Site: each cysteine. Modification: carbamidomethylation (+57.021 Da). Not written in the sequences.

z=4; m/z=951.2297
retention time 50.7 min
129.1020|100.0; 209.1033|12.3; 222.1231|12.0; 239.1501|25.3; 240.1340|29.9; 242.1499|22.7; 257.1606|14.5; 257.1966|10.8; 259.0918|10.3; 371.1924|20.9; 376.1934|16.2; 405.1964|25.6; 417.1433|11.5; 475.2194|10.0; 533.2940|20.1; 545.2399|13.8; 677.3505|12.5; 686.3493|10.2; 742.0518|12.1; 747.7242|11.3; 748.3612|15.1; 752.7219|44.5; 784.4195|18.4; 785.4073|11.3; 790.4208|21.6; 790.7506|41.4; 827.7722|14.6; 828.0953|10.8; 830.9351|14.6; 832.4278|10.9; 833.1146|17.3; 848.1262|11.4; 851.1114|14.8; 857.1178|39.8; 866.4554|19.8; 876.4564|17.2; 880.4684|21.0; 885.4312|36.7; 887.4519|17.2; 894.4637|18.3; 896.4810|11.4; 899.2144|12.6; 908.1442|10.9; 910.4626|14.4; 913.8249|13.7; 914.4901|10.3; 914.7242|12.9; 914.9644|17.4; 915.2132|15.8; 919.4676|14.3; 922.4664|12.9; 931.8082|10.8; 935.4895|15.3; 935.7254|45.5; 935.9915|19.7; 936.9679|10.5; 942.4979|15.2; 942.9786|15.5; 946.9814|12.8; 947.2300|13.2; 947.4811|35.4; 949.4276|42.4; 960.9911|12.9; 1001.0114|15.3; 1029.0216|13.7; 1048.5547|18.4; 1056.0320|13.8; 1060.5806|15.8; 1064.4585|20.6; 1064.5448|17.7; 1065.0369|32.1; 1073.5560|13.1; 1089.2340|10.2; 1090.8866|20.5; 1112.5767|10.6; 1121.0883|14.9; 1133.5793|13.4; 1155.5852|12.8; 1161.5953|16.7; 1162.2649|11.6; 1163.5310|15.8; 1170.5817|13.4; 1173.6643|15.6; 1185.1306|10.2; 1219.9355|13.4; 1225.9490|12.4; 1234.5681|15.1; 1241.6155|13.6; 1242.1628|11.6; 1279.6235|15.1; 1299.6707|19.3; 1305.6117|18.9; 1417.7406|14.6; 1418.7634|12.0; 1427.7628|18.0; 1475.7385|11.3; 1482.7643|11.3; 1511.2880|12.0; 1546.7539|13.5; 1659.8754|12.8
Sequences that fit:
  KQSEGLTKEYDRLLEEHAKLQAAVDGPM[Oxidation]DKKEE (confidence 90%)
Mods: oxidation on M28 | Elemental formula: C162H265N45O58S | Theoretical neutral mass: 3800.8891 Da | Precursor error: +0.2 ppm | Protein: B-cell receptor-associated protein 31 (BCAP31, P51572) | Precursor neutral mass: 3800.890 Da | Stretches of unproven order: K1-Q2, S3-D11, R12-H17, G26-D29, K31-E33
Annotation: {"239.1501": "b2-H2O", "240.1340": "b2-NH3", "242.1499": "int AAV", "257.1606": "b2", "259.0918": "y2-H2O", "405.1964": "y3", "417.1433": "int DGPM[Oxidation]", "475.2194": "y8^2+", "533.2940": "y4", "686.3493": "b17^3+", "752.7219": "b19^3+", "790.4208": "b20^3+", "790.7506": "b20^3+ M+1", "833.1146": "b21^3+", "880.4684": "b23^3+", "885.4312": "y8-CH4SO", "887.4519": "b15-NH3^2+", "946.9814": "prec-NH3^4+", "947.2300": "prec-NH3^4+ M+1", "947.4811": "prec-NH3^4+ M+2", "949.4276": "y8", "1029.0216": "b17^2+", "1056.0320": "b18-NH3^2+", "1064.4585": "y9", "1064.5448": "b18^2+", "1163.5310": "y10", "1185.1306": "b20^2+", "1234.5681": "y11", "1279.6235": "b11", "1305.6117": "y12", "1546.7539": "y14"}

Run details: The sample was taken from Homo sapiens. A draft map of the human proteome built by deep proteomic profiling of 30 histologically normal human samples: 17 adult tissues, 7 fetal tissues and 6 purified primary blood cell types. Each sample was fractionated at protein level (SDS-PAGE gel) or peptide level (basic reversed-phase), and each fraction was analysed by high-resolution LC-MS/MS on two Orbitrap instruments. Experimental condition: clinical group: histologically normal; time: fetal; material: ovary; extract: basic reversed-phase peptide fractionation; method: basic reversed-phase fractionation, LTQ Orbitrap Elite; fraction: 11. Ions fragmented via HCD.